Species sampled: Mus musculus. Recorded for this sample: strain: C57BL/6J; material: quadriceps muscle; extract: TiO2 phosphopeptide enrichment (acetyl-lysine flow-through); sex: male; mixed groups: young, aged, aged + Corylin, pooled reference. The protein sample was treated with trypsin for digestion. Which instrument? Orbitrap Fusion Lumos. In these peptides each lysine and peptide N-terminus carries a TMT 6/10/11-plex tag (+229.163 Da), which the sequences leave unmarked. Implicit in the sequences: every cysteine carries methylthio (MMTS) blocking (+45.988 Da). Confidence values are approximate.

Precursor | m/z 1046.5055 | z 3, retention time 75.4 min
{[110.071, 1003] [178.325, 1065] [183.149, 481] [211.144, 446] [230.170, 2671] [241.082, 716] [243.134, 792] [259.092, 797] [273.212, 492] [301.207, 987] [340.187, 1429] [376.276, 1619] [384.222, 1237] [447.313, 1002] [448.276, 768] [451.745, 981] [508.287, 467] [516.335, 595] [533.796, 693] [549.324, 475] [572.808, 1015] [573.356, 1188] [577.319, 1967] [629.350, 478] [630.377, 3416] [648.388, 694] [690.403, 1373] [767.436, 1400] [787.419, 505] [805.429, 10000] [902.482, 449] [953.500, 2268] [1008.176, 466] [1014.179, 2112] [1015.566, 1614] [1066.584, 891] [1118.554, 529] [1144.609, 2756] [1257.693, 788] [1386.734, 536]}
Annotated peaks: 110.071: immonium H; 183.149: int(PL-CO); 211.144: int(PL); 230.170: whole tag; 241.082: int(EE-H2O); 243.134: int(EL); 259.092: int(EE); 273.212: a(1); 301.207: b(1); 340.187: int(PLE); 376.276: y(1); 384.222: y(6)-H3PO4^2+; 447.313: y(2); 448.276: b(2); 516.335: y(3)-H3PO4; 533.796: y(9)-H3PO4^2+; 549.324: a(3); 573.356: y(4)-H3PO4; 577.319: b(3); 630.377: y(5)-H3PO4; 690.403: b(4); 767.436: y(6)-H3PO4; 787.419: b(5)-H2O; 805.429: b(5); 902.482: b(6); 953.500: y(8)-H3PO4; 1015.566: b(7); 1066.584: y(9)-H3PO4; 1144.609: b(8); 1257.693: b(9); 1386.734: b(10)
Peptide candidates:
#1 AFELDPLELEEEEAELGEHGGS(ph)AK [almost certain]
Modified residues: phosphorylation on S22 | Explained intensity: 85% | Cleavages seen: 12 of 23 | Neutral mass: 3136.495 Da | Termini: one end was not made by the enzyme